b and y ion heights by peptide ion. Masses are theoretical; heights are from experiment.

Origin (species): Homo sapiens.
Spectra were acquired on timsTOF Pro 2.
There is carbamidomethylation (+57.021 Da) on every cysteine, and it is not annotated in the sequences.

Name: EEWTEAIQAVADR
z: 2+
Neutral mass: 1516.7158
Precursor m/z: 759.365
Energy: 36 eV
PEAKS
259.0925|419 "b(2)"
361.1830|589 "y(3)"
445.1718|473 "b(3)"
460.2514|464 "y(4)"
531.2885|999 "y(5)"
546.2195|571 "b(4)"
659.3471|937 "y(6)"
675.2620|321 "b(5)"
746.2991|624 "b(6)"
772.4312|437 "y(7)"
843.4683|892 "y(8)"
859.3832|98 "b(7)"
972.5109|410 "y(9)"
1058.4789|107 "b(9)"
1073.5586|339 "y(10)"
1228.5845|419 "b(11)"
1259.6378|223 "y(11)"
END

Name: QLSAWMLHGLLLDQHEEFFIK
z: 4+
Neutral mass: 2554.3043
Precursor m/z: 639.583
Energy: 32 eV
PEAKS
407.2653|280 "y(3)"
475.2425|346 "y(7)++"
596.7853|999 "y(9)++"
709.8694|573 "y(11)++"
794.9221|373 "y(13)++"
812.4189|533 "y(6)"
863.4516|426 "y(14)++"
END

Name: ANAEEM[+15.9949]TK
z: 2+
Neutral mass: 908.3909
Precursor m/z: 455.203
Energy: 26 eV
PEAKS
386.1670|806 "b(4)"
395.1959|754 "y(3)"
524.2385|631 "y(4)"
653.2811|999 "y(5)"
724.3182|666 "y(6)"
763.2927|403 "b(7)"
END

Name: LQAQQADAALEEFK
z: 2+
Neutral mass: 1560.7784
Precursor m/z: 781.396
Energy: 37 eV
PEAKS
294.1812|396 "y(2)"
423.2238|396 "y(3)"
552.2664|534 "y(4)"
569.3042|672 "b(5)"
755.3682|999 "b(7)"
807.4247|465 "y(7)"
826.4053|190 "b(8)"
897.4424|190 "b(9)"
922.4517|586 "y(8)"
993.4888|413 "y(9)"
1121.5474|758 "y(10)"
1320.6431|586 "y(12)"
END

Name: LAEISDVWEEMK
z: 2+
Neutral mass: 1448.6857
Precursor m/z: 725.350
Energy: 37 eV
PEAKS
278.1533|347 "y(2)"
314.1711|874 "b(3)"
407.1959|298 "y(3)"
427.2551|430 "b(4)"
514.2871|389 "b(5)"
536.2385|694 "y(4)"
629.3141|257 "b(6)"
722.3178|437 "y(5)"
821.3862|69 "y(6)"
936.4131|381 "y(7)"
1023.4452|694 "y(8)"
1043.5044|291 "b(9)"
1136.5293|999 "y(9)"
1265.5718|146 "y(10)"
END

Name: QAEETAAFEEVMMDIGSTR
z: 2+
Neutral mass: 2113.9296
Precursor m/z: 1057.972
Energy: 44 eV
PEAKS
329.1456|999 "b(3)"
420.2201|718 "y(4)"
458.1881|900 "b(4)"
533.3042|676 "y(5)"
559.2358|310 "b(5)"
630.2729|830 "b(6)"
701.3101|746 "b(7)"
779.3716|408 "y(7)"
848.3785|169 "b(8)"
910.4121|605 "y(8)"
1009.4805|155 "y(9)"
1138.5231|183 "y(10)"
1205.5321|141 "b(11)"
END

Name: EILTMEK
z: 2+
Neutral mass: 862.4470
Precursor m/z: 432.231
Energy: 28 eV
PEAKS
276.1554|321 "y(2)"
407.1959|999 "y(3)"
508.2436|305 "y(4)"
621.3276|321 "y(5)"
734.4117|174 "y(6)"
END

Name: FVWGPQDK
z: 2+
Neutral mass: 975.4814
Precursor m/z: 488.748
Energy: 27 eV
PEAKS
247.1441|285 "b(2)"
262.1397|107 "y(2)"
390.1983|295 "y(3)"
487.2511|596 "y(4)"
544.2726|999 "y(5)"
730.3519|843 "y(6)"
829.4203|242 "y(7)"
END